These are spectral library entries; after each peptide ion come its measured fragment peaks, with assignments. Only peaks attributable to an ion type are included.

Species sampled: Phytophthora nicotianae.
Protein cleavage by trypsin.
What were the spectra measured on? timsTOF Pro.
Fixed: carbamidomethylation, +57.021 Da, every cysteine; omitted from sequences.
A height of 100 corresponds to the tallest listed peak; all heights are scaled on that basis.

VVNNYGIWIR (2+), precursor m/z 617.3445
313.193 [3] = b3
410.212 [2] = b4-NH3
427.228 [4] = b4
449.181 [2] = int. NNYG
474.285 [22] = y3
509.759 [3] = y8-NH3(2+)
559.295 [3] = y9-NH3(2+)
573.271 [4] = b5-NH3
587.372 [11] = y4
590.298 [8] = b5
630.290 [2] = b6-NH3
644.391 [63] = y5
743.378 [2] = b7-NH3
807.453 [40] = y6
921.497 [27] = y7
1018.516 [24] = y8-NH3
1035.543 [100] = y8
1117.593 [3] = y9-NH3
1134.610 [8] = y9
1233.684 [15] = parent
Posterior probability: 99%

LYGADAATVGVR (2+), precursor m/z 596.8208
249.164 [9] = a2
277.154 [2] = b2
331.214 [2] = y3
334.177 [6] = b3
405.217 [2] = b4
407.156 [4] = int. YGAD
502.236 [3] = b5-H2O
520.244 [5] = b5
531.325 [8] = y5
563.281 [2] = a6
573.264 [2] = b6-H2O
587.809 [3] = parent-H2O(2+)
588.313 [6] = parent-NH3(2+)
591.282 [3] = b6
602.364 [14] = y6
662.310 [2] = b7
673.402 [17] = y7
745.356 [1] = b8-H2O
763.372 [3] = b8
788.425 [31] = y8
859.466 [16] = y9
916.489 [100] = y10
1079.555 [34] = y11
1192.636 [25] = parent
Posterior probability: 99%